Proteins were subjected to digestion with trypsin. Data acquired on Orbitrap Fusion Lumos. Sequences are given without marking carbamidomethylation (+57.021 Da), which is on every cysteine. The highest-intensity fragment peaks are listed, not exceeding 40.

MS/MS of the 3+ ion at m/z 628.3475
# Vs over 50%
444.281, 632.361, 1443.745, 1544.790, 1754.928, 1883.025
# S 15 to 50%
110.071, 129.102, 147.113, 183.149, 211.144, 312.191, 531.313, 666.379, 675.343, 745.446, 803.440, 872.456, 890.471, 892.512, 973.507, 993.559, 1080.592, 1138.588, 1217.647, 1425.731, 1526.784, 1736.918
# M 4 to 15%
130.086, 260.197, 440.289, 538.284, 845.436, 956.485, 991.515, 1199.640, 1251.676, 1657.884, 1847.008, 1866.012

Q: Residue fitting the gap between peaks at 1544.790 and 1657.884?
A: Observed 113.094, residue mass 113.084, matched to leucine or isoleucine (L/I).

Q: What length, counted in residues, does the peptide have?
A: The peptide is 17 residues long.

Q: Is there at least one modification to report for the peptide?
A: Modifications to report: none.

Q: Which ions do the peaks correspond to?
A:
  110.071 H immonium
  129.102 y1-18
  130.086 y1-17
  147.113 y1
  183.149 int. PI-28
  211.144 int. PI
  260.197 y2
  312.191 int. PIT
  440.289 b4
  444.281 y4
  531.313 y5
  538.284 int. PITPE
  632.361 y6
  666.379 b6
  675.343 int. PITPEH
  745.446 y7
  803.440 b7
  872.456 b8-18
  890.471 b8
  892.512 y8
  973.507 b9-18
  991.515 b9
  993.559 y9
  1080.592 y10
  1138.588 b10
  1199.640 y11-18
  1217.647 y11
  1251.676 b11
  1425.731 y13-18
  1443.745 y13
  1526.784 y14-18
  1544.790 y14
  1657.884 y15
  1736.918 b16
  1754.928 y16
  1883.025 p

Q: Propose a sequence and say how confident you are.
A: KPITPEHSTFITSPSLK, secure, 99%

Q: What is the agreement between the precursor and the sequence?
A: Expected m/z 628.3473; deviation +0.3 ppm.

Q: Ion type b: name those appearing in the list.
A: b4, b6, b7, b8, b9, b10, b11 and b16.

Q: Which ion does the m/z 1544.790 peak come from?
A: For m/z 1544.790, the assignment is y14: the last 14 residues (TPEHSTFITSPSLK), charge 1+.